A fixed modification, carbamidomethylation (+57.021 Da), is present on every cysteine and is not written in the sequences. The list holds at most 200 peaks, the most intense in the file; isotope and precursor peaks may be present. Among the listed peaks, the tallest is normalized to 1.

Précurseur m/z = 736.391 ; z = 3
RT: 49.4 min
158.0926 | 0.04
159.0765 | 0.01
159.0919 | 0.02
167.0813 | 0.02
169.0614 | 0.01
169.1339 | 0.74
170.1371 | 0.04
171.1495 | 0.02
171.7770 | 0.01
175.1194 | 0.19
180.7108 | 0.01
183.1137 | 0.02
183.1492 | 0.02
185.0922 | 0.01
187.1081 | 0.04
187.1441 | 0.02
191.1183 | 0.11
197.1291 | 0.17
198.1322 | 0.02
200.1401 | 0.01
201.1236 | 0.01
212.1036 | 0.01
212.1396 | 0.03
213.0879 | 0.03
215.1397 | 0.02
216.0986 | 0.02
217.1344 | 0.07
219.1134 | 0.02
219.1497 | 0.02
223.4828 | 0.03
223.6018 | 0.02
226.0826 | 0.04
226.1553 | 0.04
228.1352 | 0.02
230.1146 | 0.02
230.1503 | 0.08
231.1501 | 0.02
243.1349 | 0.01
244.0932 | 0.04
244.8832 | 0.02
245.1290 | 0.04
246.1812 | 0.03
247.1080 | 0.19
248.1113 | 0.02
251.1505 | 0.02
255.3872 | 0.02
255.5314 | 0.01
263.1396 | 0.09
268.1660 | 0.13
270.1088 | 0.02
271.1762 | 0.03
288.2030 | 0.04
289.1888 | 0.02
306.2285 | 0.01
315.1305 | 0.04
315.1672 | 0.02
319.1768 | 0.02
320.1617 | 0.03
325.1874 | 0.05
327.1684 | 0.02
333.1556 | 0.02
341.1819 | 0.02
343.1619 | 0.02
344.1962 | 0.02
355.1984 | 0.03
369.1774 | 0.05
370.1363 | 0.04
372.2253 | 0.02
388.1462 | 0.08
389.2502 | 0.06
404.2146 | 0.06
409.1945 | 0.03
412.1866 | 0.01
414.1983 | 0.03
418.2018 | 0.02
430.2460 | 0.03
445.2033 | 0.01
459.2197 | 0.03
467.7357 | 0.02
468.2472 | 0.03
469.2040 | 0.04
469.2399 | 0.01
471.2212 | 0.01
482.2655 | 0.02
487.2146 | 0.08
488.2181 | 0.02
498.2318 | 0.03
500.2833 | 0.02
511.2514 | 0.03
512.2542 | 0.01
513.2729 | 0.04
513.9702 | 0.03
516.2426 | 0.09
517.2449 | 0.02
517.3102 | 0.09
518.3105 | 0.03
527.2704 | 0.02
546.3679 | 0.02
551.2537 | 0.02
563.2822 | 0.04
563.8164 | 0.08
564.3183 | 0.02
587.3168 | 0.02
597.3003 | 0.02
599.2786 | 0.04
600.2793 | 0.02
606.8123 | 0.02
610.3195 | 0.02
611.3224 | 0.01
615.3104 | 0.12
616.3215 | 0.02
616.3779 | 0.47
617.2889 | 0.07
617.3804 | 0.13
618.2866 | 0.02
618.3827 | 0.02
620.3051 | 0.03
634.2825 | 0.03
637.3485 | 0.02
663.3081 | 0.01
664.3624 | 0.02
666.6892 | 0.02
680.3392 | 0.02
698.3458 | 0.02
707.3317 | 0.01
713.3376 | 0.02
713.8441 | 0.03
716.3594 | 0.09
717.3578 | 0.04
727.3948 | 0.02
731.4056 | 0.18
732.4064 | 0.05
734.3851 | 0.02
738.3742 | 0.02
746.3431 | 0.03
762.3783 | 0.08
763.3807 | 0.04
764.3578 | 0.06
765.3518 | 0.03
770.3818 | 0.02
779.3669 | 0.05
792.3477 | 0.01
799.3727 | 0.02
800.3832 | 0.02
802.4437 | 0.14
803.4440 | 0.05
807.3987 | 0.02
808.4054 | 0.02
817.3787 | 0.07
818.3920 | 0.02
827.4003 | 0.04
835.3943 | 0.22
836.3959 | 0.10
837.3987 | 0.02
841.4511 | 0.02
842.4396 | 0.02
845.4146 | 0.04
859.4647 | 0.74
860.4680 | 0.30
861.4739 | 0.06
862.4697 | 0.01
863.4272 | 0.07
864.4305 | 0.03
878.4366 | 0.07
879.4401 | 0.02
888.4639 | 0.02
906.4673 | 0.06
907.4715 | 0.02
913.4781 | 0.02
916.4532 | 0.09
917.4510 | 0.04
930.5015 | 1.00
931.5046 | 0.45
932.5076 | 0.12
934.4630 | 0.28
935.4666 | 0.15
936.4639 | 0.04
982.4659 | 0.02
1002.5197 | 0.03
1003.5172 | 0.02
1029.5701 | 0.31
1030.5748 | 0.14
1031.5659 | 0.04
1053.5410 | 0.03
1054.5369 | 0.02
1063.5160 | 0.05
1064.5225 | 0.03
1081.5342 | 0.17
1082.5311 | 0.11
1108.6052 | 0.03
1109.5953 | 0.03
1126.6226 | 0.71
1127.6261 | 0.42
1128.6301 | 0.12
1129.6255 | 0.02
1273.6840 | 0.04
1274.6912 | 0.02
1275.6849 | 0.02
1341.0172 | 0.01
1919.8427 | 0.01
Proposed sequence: AFTKN(deam)GSGAVFPVAGADVQTLR
Reliability: 0.98
Modified residues: deamidation on N5
Elemental formula: C98H155N27O31
Calculated mass: 2206.1382 Da
Matched intensity: 76%
Bonds covered: 19 of 21
Protein: Sulfhydryl oxidase 1 (QSOX1, O00391)
Location: 126-147
Precursor neutral mass: 2206.151 Da
Stretches of unproven order: A1-F2, K4-N5
Fragment ions:
mz,ion
158.09,y1-NH3
169.13,int PV-CO
170.14,int PV-CO isotope
175.12,y1
187.14,int TL-CO
191.12,a2
197.13,int PV
198.13,int PV isotope
200.14,int VQ-CO
212.10,int QT-H2O
212.14,int TK-H2O
215.14,int TL
216.10,int SGA
217.13,int FP-CO
219.11,b2
228.14,int VQ
230.11,int QT
230.15,int TK
244.09,int GAD
245.13,int FP
268.17,int PVA
271.18,y2-NH3
288.20,y2
315.13,int AGAD
315.17,int SGAV
320.16,b3
325.19,int PVAG
343.16,int DVQ
344.20,int VFP
372.23,y3-NH3
389.25,y3
409.19,b9-H2O++
414.20,int ADVQ
418.20,b9++
430.25,b4-H2O
459.22,b10-NH3++
467.74,b10++
500.28,y4-NH3
511.25,int PVAGAD
512.25,int PVAGAD isotope
517.31,y4
518.31,y4 isotope
563.28,b5
563.82,y11++
564.32,y11++ isotope
616.38,y5
617.38,y5 isotope
618.38,y5 2nd isotope
620.31,b6
637.35,y12++
707.33,b7
731.41,y6
732.41,y6 isotope
746.34,b8-H2O
764.36,b8
802.44,y7
803.44,y7 isotope
807.40,a9
817.38,b9-H2O
835.39,b9
836.40,b9 isotope
837.40,b9 2nd isotope
841.45,y8-H2O
842.44,y8-NH3
859.46,y8
860.47,y8 isotope
861.47,y8 2nd isotope
862.47,y8 3rd isotope
906.47,a10
907.47,a10 isotope
913.48,y9-NH3
916.45,b10-H2O
917.45,b10-H2O isotope
930.50,y9
931.50,y9 isotope
932.51,y9 2nd isotope
934.46,b10
935.47,b10 isotope
936.46,b10 2nd isotope
1029.57,y10
1030.57,y10 isotope
1053.54,a11
1054.54,a11 isotope
1063.52,b11-H2O
1064.52,b11-H2O isotope
1081.53,b11
1082.53,b11 isotope
1108.61,y11-H2O
1109.60,y11-NH3
1126.62,y11
1127.63,y11 isotope
1128.63,y11 2nd isotope
1129.63,y11 3rd isotope
1273.68,y12
1274.69,y12 isotope
1275.68,y12 2nd isotope

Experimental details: Sampled organism(s): Homo sapiens. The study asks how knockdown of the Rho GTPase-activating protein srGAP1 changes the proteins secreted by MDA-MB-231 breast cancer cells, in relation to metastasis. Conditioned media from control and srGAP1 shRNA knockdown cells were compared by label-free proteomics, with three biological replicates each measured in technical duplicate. Recorded for this sample: strain: MDA-MB-231; material: conditioned medium (secretome); health: breast cancer; time: 48 h conditioning. The protease used was trypsin. The spectra were recorded on Q Exactive HF.